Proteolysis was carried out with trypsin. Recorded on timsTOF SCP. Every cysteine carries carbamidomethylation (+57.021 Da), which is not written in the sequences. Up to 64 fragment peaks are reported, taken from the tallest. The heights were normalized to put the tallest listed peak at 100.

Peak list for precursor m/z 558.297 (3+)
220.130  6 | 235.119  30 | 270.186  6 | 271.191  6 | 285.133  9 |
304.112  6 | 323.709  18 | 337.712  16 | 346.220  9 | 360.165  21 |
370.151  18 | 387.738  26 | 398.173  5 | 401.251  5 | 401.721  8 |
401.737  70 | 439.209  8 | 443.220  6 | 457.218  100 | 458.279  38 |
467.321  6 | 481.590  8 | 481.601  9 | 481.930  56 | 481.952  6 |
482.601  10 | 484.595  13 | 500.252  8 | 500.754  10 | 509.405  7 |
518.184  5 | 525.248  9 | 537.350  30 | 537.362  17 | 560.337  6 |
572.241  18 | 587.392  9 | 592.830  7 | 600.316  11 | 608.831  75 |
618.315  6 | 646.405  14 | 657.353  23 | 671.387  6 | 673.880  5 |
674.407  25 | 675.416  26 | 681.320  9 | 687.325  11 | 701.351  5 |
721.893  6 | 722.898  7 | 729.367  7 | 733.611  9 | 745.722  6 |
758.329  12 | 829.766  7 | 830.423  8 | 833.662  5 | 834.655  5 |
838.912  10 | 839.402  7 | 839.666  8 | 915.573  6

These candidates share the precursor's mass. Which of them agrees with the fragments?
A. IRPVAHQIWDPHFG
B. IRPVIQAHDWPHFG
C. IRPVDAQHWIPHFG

A, which is IRPVAHQIWDPHFG. Matched b and y ions: 11 for A, 6 for B and 4 for C.

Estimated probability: 99%
Explained peaks: 235.12 PH internal, 285.13 HF internal, 337.71 b6 2+, 360.17 y3, 401.74 b7 2+, 439.21 y4-H2O, 457.22 y4, 458.28 b8 2+, 537.35 b5, 572.24 y5, 600.32 b10-NH3 2+, 608.83 b10 2+, 657.35 b11 2+, 674.41 b6, 758.33 y6